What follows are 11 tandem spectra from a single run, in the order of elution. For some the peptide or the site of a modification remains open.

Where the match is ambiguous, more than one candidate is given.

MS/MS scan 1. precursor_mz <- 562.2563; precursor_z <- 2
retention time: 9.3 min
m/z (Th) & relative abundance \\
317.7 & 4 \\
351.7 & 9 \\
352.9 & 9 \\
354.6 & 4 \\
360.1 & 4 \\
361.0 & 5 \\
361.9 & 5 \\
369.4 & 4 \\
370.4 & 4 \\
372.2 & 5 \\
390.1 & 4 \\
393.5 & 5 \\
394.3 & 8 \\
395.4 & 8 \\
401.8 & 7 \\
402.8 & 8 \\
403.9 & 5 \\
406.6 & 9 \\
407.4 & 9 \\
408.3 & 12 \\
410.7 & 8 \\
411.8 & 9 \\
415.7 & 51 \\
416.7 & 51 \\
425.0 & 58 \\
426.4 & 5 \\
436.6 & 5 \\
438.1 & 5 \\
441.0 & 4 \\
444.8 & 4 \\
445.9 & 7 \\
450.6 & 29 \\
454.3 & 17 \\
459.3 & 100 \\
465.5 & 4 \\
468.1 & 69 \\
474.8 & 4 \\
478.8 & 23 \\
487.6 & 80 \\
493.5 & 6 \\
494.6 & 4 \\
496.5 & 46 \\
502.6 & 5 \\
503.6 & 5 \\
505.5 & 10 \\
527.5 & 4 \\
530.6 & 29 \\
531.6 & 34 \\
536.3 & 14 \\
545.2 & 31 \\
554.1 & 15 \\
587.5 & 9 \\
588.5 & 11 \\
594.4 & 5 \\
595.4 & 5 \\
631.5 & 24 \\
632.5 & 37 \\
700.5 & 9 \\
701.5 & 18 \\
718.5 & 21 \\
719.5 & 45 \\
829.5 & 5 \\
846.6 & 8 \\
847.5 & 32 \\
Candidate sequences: no confident match
Measured neutral mass: 1122.498 Da

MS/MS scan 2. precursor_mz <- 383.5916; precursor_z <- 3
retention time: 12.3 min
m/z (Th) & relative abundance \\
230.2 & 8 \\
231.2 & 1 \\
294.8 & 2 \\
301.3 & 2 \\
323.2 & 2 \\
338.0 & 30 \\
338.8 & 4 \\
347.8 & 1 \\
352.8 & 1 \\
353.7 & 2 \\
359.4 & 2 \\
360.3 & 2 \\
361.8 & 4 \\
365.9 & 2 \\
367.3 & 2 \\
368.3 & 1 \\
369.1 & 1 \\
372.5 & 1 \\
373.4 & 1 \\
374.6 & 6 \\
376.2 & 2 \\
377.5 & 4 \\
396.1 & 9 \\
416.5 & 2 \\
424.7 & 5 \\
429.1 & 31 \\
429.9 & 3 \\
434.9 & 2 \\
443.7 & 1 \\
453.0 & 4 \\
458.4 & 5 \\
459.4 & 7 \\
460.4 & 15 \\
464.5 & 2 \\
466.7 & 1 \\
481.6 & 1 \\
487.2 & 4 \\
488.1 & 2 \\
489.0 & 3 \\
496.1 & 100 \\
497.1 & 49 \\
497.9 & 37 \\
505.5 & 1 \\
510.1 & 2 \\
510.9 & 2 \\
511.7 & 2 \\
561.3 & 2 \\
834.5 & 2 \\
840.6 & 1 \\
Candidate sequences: not identified
Measured neutral mass: 1147.753 Da

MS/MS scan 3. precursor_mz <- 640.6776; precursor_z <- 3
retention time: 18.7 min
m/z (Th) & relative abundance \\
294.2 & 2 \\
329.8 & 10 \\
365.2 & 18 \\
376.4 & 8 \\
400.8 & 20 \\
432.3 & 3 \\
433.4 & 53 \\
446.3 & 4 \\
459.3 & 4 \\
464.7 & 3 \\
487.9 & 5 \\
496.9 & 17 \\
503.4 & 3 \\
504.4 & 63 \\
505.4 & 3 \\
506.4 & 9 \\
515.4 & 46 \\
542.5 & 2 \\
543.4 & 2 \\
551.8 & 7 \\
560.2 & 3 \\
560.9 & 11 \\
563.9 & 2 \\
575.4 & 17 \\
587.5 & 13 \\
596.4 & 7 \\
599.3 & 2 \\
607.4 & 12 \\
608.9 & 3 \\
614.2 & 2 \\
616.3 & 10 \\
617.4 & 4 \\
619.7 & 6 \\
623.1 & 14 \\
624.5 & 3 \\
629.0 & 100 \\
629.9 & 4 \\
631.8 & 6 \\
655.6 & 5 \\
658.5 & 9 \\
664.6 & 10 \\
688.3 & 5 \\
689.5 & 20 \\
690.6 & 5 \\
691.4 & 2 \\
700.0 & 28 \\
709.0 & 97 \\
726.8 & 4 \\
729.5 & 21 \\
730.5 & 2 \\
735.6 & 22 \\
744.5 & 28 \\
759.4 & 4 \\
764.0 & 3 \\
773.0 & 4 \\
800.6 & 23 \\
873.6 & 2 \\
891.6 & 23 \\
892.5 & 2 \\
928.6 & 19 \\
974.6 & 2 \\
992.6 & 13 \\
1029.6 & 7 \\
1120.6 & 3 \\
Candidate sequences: not identified
Measured neutral mass: 1919.011 Da

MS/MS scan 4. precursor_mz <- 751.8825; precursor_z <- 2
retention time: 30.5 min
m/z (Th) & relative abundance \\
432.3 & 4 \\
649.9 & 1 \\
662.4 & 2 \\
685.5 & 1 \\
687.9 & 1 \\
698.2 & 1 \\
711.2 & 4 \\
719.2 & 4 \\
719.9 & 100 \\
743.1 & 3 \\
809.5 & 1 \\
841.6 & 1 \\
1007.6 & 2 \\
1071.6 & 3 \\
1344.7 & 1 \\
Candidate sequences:
1. (tmt)-SDTEFGNM(ox)K(tmt), fairly high
Calculated monoisotopic mass: 1501.7488 Da; Mass error: +1.1 ppm; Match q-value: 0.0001; Protein match: Ubiquitin carboxyl-terminal hydrolase 1 (USP1, O94782); Measured neutral mass: 1501.750 Da
Ions assigned:
1071.6	y7
432.3	b2
662.4	b4
809.5	b5
743.1	precursor-H2O++

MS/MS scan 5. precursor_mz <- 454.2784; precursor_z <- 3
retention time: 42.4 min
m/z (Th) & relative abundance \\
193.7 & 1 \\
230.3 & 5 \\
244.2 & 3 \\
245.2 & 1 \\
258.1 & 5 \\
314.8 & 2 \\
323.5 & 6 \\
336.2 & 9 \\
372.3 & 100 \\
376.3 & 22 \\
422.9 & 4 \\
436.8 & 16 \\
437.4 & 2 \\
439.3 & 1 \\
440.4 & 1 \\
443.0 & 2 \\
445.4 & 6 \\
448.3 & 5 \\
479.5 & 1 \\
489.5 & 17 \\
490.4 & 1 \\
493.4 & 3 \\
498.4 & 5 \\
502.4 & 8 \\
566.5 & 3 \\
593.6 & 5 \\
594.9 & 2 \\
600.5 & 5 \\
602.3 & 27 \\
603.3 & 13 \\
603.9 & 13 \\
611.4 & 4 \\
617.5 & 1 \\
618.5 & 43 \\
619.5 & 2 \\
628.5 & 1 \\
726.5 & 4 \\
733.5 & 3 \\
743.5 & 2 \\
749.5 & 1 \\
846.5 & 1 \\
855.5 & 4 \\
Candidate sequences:
1. (tmt)-RELDELK(tmt), fairly high
Calculated monoisotopic mass: 1359.8128 Da; Mass error: +0.4 ppm; Measured neutral mass: 1359.813 Da
Ions assigned:
376.3	y1
489.5	y2
618.5	y3
733.5	y4
314.8	b3++
743.5	b4
372.3	b4++
436.8	b5++
493.4	b6++
498.4	b2-NH3
611.4	b3-NH3
726.5	b4-NH3
855.5	b5-NH3
490.4	y2 isotope
619.5	y3 isotope

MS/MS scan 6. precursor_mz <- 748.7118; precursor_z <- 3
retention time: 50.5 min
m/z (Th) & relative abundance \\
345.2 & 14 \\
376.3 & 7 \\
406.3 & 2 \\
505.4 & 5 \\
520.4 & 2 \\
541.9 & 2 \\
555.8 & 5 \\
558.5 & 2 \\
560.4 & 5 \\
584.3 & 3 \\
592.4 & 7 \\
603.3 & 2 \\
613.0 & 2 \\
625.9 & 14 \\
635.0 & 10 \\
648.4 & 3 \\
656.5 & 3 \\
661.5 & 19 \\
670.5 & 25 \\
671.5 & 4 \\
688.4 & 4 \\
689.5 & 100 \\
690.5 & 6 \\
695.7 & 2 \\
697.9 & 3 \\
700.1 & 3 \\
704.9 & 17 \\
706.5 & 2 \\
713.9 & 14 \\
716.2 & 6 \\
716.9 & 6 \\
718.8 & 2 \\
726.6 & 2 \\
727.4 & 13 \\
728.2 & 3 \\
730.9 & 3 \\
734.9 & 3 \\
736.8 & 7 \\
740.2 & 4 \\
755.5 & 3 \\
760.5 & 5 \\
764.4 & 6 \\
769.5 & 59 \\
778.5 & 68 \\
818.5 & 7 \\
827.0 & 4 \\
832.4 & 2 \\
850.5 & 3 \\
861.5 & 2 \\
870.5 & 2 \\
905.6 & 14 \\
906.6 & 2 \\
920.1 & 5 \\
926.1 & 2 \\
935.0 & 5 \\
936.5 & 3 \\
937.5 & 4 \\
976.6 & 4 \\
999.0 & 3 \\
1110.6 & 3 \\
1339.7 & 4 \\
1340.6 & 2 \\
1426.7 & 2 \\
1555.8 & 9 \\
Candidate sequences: unknown
Measured neutral mass: 2243.114 Da

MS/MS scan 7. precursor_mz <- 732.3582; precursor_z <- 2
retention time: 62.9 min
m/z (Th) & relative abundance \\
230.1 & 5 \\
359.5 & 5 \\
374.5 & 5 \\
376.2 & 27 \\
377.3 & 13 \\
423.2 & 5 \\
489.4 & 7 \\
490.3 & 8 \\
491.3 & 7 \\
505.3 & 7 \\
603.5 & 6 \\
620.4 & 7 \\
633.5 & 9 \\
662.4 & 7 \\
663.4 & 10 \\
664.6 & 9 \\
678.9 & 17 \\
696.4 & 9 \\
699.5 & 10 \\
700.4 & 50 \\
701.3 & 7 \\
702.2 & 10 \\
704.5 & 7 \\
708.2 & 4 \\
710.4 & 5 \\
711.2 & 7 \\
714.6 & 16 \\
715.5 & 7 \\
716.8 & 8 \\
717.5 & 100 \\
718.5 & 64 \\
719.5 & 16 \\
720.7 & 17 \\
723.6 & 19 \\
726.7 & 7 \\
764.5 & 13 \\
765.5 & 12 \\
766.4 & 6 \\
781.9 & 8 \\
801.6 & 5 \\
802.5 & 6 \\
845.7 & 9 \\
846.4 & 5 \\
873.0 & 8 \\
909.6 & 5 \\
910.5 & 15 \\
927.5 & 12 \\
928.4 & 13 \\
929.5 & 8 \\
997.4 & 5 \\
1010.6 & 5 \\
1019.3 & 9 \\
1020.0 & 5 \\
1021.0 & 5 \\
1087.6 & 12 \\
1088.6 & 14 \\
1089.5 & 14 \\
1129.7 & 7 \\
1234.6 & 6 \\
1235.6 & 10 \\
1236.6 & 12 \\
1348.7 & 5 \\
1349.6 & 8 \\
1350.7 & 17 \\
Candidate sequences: unidentified
Measured neutral mass: 1462.702 Da

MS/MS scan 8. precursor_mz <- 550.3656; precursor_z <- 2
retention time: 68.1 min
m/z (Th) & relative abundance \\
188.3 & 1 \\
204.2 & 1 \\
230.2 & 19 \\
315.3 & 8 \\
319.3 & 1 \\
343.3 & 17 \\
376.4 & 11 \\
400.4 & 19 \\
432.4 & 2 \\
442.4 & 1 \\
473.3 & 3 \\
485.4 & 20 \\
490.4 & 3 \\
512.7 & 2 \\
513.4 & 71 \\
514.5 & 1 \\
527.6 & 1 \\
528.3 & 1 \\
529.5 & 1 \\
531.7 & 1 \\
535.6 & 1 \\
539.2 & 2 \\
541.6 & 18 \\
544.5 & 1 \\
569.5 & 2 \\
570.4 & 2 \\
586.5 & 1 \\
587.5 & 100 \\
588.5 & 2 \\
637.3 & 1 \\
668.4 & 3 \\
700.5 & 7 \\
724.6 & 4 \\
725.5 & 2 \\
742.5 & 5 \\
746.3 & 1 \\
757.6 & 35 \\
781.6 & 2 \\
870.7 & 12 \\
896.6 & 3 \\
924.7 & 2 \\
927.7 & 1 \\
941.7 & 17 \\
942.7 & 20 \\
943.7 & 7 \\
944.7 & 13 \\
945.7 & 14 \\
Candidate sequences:
1. (tmt)-IGLPGGK(tmt), low
2. (tmt)-LGLPGGK(tmt), low
The I/L forms fit the peaks equally well.
Measured neutral mass: 1098.717 Da
Ions assigned, taking the likeliest candidate:
376.4	y1
490.4	y3
587.5	y4
700.5	y5
757.6	y6
343.3	b1
400.4	b2
513.4	b3
724.6	b6
473.3	y3-NH3
315.3	a1
485.4	a3
541.6	precursor-H2O++
514.5	b3 isotope
588.5	y4 isotope
725.5	b6 isotope

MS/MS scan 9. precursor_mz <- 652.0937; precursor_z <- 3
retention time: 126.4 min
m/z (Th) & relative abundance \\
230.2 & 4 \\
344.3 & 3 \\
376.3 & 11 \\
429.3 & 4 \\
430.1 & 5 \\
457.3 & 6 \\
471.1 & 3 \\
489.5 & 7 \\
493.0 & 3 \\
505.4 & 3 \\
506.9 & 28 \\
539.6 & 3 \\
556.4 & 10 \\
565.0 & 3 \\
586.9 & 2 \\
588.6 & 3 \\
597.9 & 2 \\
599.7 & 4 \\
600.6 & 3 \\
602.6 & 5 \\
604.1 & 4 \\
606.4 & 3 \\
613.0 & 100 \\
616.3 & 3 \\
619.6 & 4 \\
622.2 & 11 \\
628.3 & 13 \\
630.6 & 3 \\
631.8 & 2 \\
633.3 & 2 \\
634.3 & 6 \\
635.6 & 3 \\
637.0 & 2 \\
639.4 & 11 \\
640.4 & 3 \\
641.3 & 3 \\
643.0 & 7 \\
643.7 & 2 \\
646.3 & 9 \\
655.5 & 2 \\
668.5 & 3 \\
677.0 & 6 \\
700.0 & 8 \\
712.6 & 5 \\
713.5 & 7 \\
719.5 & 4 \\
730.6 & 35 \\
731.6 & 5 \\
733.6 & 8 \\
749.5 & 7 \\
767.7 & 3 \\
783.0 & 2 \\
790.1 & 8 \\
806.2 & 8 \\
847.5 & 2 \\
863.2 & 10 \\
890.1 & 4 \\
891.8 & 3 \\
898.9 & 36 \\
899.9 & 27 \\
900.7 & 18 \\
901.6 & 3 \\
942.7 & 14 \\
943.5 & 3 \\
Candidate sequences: unassigned
Measured neutral mass: 1953.259 Da

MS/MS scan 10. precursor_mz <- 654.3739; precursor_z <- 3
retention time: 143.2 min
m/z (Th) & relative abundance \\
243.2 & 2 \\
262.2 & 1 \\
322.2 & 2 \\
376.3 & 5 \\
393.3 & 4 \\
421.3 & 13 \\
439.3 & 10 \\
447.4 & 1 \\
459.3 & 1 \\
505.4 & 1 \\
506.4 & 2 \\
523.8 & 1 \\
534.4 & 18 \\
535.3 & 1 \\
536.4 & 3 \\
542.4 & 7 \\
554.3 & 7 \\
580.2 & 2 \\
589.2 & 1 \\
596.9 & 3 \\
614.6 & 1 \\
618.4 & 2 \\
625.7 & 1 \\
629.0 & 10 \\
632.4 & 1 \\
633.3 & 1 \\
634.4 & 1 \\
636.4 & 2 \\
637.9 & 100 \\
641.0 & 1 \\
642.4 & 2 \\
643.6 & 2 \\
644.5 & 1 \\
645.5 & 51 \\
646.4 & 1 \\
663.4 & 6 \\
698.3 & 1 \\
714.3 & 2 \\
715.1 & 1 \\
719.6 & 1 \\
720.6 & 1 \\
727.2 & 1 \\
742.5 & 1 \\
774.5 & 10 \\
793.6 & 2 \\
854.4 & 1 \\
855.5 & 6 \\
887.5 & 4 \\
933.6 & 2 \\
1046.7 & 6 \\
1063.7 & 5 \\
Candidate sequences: no confident match
Measured neutral mass: 1960.100 Da

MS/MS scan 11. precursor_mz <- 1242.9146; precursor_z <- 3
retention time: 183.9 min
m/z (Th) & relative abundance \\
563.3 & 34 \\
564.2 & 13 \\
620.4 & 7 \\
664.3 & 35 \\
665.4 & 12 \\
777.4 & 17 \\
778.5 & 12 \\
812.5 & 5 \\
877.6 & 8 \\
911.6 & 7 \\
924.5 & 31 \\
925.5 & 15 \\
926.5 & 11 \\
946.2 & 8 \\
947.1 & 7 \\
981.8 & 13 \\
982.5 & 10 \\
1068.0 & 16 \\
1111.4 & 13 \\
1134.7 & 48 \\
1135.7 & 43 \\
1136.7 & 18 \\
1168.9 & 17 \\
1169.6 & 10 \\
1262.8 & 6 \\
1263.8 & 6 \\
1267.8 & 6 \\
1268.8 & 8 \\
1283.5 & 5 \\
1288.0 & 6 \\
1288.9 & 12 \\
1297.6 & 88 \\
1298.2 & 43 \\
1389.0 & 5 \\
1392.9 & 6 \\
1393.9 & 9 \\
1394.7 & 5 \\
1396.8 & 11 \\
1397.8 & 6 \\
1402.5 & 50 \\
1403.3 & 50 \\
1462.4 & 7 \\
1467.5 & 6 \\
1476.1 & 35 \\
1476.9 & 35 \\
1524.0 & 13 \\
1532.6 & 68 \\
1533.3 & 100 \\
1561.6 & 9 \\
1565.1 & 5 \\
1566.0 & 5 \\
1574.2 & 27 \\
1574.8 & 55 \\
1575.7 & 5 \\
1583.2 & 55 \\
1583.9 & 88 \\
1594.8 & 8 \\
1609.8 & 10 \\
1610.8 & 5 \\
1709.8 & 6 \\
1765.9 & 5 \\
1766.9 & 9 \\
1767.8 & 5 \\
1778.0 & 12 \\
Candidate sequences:
1. (tmt)-HAQFVVEQVESYDEAGDSDEQPIFLTPC(cam)MR, high
Calculated monoisotopic mass: 3725.7181 Da; Mass error: +1.0 ppm; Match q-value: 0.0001; Protein match: DNA (cytosine-5)-methyltransferase 1 (DNMT1, P26358); Measured neutral mass: 3725.722 Da
Ions assigned:
563.3	y4
664.3	y5
777.4	y6
924.5	y7
1134.7	y9
1262.8	y10
1765.9	y15
812.5	b5
911.6	b6
1267.8	b9
1396.8	b10
946.2	b14++
981.8	b15++
1068.0	b17++
1111.4	b18++
1168.9	b19++
1297.6	b21++
1402.5	b23++
1476.1	b24++
1532.6	b25++
1583.2	b26++
1574.2	b26-H2O++ or b26-NH3++
564.2	y4 isotope
665.4	y5 isotope
925.5	y7 isotope
1135.7	y9 isotope
1397.8	b10 isotope

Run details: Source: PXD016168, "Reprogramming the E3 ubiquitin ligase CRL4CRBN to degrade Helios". The sample was taken from Homo sapiens. Experimental condition: run type: fraction series; strain: Jurkat; material: cells; health: T-cell acute lymphoblastic leukemia cell line; time: 4 hours; tmt channels: vehicle (DMSO) x3, ALV1 1 µM, ALV2 1 µM; fraction: 17. Peptides were generated by digestion with trypsin. The measurements used Orbitrap Fusion Lumos as the mass spectrometer and CID for fragmentation. MS2 resolution: low (0.5 m/z tolerance).